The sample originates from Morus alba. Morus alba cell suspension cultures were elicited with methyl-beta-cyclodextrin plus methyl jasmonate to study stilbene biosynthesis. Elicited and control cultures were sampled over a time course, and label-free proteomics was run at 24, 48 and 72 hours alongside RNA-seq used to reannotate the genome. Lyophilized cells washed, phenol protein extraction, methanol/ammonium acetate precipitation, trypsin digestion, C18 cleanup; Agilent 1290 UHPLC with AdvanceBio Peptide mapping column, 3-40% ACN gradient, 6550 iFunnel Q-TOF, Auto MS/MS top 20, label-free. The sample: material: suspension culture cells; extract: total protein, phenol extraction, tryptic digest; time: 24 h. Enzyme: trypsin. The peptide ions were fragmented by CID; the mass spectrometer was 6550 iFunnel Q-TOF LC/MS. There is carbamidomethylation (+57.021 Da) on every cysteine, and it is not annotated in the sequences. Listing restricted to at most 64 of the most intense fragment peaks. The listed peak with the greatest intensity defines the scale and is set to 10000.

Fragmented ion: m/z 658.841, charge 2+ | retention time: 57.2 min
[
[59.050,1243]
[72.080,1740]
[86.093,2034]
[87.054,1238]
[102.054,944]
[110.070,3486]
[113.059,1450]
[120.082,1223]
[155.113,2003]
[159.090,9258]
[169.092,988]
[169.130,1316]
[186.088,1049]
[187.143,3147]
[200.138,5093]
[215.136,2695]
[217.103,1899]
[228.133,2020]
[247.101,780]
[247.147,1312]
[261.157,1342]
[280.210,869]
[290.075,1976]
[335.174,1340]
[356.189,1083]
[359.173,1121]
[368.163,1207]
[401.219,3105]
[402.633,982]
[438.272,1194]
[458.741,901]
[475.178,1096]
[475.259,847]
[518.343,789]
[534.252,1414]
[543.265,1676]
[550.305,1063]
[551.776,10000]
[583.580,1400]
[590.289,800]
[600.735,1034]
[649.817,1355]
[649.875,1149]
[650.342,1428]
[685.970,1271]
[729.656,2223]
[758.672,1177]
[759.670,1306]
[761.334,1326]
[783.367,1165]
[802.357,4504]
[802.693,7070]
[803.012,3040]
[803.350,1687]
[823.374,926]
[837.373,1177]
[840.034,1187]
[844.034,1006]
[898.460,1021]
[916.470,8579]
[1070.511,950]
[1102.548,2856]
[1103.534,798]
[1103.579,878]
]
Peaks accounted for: 261.16 is y2 +NK, 534.25 is y5 +TGD, 916.47 is y9, 458.74 is y9²⁺, 1102.55 is y10 +W, 551.78 is y10²⁺, 215.14 is b2 +TI, 401.22 is b3 +W, 898.46 is y9-H2O, 543.27 is y10-NH3²⁺, 187.14 is a2, 650.34 is p-NH3²⁺, 86.09 is imm. L/I, 87.05 is imm. N, 159.09 is imm. W
Likeliest peptide: TIWPATLTGDNK, 0.80; or anything else, 0.20
Measured neutral mass: 1315.667 Da